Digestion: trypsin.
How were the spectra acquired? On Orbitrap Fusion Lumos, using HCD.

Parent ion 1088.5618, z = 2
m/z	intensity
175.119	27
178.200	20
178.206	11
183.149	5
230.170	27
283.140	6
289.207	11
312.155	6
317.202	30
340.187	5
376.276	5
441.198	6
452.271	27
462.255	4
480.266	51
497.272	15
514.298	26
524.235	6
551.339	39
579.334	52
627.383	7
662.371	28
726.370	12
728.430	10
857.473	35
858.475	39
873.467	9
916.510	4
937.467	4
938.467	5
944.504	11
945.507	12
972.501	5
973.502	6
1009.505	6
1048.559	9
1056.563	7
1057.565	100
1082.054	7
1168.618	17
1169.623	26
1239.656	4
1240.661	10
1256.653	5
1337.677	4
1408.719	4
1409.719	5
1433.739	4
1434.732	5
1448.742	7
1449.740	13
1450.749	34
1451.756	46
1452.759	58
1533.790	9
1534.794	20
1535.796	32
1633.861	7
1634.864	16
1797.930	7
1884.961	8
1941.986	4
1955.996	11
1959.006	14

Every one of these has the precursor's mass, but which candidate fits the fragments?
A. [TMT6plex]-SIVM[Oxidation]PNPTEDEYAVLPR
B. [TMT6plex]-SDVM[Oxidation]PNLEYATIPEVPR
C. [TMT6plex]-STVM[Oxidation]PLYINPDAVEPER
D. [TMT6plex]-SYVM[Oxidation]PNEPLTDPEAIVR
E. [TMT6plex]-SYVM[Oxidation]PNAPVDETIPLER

Result: E, [TMT6plex]-SYVM[Oxidation]PNAPVDETIPLER. Number of matched b and y ions: 2 for A, 2 for B, 2 for C, 8 for D and 14 for E.

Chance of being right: 0.99
Assigned peaks: 175.12 -> y1; 514.30 -> y4; 627.38 -> y5; 728.43 -> y6; 857.47 -> y7; 972.50 -> y8; 1168.62 -> y10; 1239.66 -> y11; 1450.75 -> y13; 317.20 -> b1; 480.27 -> b2; 579.33 -> b3; 726.37 -> b4; 937.47 -> b6; 497.27 -> y4-17; 1433.74 -> y13-17; 1533.79 -> y14-64; 462.26 -> b2-18; 662.37 -> b4-64; 873.47 -> b6-64; 944.50 -> b7-64; 289.21 -> a1; 452.27 -> a2; 551.34 -> a3; 1056.56 -> precursor-64(2+); 283.14 -> internal-PNA; 312.16 -> internal-PVD; 340.19 -> internal-PLE; 441.20 -> internal-PVDE; 230.17 -> whole tag; 945.51 -> b7-64+i; 1434.73 -> y13-17+i; 1451.76 -> y13+i; 1452.76 -> y13+2i